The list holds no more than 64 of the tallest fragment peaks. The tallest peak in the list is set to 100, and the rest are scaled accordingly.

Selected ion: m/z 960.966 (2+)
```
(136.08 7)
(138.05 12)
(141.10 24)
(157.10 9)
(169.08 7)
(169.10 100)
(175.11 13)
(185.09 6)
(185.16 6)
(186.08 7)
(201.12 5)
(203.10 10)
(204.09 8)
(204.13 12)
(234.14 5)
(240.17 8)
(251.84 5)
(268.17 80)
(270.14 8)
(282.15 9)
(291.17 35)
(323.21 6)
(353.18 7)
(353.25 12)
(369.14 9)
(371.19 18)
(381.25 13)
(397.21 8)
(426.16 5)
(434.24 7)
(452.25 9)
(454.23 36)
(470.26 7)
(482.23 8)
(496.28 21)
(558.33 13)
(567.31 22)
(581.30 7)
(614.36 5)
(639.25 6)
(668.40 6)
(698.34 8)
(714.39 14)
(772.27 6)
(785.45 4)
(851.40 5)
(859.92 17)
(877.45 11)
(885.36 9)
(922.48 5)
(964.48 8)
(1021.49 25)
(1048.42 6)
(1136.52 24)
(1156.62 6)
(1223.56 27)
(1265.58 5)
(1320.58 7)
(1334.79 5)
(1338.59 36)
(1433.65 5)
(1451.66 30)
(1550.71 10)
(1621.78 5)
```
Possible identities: unknown
Measured neutral mass: 1919.917 Da

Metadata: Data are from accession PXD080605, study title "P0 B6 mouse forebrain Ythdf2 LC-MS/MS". The sample: organism: Mus musculus; strain: C57BL/6; material: forebrain; time: postnatal day 0; genotype: wild type; treatment: IgG control pull-down; extract: co-immunoprecipitation, in-gel digest. Proteolysis: trypsin. Which instrument and fragmentation? Q Exactive Plus and HCD.